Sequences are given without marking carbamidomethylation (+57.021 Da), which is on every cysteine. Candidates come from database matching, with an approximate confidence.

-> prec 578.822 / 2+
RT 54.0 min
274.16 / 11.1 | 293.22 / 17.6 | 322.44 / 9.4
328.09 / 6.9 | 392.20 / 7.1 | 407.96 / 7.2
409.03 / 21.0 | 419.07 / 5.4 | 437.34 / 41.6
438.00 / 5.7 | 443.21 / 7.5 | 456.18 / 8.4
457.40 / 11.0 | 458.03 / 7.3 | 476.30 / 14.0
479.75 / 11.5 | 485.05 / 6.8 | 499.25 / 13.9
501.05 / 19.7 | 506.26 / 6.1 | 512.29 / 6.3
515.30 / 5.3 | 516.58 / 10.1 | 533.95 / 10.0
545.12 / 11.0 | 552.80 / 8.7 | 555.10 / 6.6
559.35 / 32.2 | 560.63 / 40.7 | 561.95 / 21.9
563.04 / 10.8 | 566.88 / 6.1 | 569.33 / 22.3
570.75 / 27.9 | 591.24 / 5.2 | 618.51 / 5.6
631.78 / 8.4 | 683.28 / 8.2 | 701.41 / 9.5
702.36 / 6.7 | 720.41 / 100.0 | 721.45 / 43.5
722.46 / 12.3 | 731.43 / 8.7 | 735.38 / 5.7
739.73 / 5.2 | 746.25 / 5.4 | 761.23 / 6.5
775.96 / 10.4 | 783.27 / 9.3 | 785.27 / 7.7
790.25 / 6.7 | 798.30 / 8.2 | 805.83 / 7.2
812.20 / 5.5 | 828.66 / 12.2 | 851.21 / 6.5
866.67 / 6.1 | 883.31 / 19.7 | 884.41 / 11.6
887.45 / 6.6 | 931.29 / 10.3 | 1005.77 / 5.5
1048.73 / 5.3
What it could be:
1. SGEYPFPLIK(+6.02), 0.45
Precursor neutral mass: 1155.629 Da
Fragment matches:
- 274.16: b3
- 409.03: a4
- 419.07: b4-18
- 437.34: b4
- 476.30: y4
- 506.26: a5
- 720.41: y6
- 721.45: y6 isotope
- 883.31: y7
- 884.41: y7 isotope

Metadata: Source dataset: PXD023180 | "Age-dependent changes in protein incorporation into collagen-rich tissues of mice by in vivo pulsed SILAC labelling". Sampled organism(s): Mus musculus. Conditions of this sample: treatment: pulsed SILAC heavy lysine diet. Digestion: trypsin. Fragmentation was done with CID. Fragment m/z values are accurate only to about 0.5.